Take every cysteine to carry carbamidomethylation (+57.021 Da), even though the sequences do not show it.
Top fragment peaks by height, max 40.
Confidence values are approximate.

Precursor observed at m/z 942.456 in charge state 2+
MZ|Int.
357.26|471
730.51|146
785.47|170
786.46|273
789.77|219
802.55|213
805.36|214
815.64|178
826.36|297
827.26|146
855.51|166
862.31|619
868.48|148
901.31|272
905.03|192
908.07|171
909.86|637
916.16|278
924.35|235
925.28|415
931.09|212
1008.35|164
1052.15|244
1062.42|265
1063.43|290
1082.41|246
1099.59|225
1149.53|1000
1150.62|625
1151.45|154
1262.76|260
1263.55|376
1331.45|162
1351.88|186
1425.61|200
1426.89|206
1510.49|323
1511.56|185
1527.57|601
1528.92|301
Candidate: GEANSYLSNYGEEIPIK 90%
From protein: Proteasome subunit alpha type (KP509_09G057400, A0A8T2U885); Precursor neutral mass: 1882.897 Da; Residues the ladder does not order: G1-S5, N9-Y10, G11-I14, P15-K17
Matched peaks: [(357.26, "y3"), (785.47, "y7"), (1062.42, "y9"), (1149.53, "y10"), (1262.76, "y11"), (1425.61, "y12"), (1099.59, "b10"), (1527.57, "b14"), (905.03, "y16-H2O²⁺"), (805.36, "b8-NH3"), (1082.41, "b10-NH3"), (1150.62, "y10 M+1")]

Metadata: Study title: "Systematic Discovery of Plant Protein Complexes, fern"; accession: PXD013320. Organism of origin: Ceratopteris richardii. Sample conditions: run type: fraction series; material: frond extract; extract: native extract, size exclusion chromatography. The digesting enzyme was trypsin. Source instrument: Orbitrap Fusion. MS2 resolution: low (0.5 m/z tolerance).